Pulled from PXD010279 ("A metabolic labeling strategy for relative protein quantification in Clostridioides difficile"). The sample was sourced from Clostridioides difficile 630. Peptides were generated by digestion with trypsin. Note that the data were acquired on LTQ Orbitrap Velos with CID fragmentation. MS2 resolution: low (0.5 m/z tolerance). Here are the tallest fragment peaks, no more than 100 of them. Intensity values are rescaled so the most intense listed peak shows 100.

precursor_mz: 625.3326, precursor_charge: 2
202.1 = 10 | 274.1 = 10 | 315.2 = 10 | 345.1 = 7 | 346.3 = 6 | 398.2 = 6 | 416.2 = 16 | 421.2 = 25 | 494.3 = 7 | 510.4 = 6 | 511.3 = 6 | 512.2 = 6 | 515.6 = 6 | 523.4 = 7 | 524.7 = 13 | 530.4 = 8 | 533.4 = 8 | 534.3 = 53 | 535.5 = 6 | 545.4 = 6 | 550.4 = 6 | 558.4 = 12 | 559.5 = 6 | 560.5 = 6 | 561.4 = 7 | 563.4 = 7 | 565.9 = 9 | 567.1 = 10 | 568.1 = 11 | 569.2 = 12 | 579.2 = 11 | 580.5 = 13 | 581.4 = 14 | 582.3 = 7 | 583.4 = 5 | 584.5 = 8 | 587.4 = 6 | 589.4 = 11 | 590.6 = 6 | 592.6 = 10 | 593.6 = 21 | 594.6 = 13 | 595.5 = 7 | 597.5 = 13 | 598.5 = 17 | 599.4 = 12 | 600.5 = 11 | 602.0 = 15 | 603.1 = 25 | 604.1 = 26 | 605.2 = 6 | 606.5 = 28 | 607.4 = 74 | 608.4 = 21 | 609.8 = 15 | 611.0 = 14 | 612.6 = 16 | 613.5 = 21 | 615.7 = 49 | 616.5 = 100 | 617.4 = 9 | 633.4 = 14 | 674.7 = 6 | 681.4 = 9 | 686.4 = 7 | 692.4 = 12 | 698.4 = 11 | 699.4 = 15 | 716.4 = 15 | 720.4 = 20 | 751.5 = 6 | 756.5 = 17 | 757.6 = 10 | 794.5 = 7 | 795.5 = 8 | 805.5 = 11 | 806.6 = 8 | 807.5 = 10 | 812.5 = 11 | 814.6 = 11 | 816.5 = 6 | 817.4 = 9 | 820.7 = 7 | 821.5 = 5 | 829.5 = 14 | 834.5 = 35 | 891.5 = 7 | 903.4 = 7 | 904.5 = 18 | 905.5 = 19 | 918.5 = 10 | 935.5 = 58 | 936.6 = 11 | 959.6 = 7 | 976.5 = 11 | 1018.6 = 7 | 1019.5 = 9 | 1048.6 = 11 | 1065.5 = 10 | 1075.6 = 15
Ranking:
#1 SNITNSVLM(+15.99)VR, confident, 99%
Mods: oxidation on M9
Calculated monoisotopic mass: 1248.6496 Da
Precursor mass error: +0.8 ppm
Intensity explained: 36%
Bond coverage: 9 of 10
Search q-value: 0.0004
Precursor neutral mass: 1248.651 Da
Peaks accounted for:
b2 202.1
y2 274.1
b3 315.2
b4-H2O 398.2
b4 416.2
y3 421.2
y4 534.3
y4 isotope 535.5
precursor-H2O 2+ 616.5
y5 633.4
b7-H2O 698.4
b7-NH3 699.4
b7 716.4
y6 720.4
y7-H2O 816.5
y7-NH3 817.4
b8 829.5
y7 834.5
y8-NH3 918.5
y8 935.5
y8 isotope 936.6
b9-NH3 959.6
b9 976.5
y9 1048.6
b10 1075.6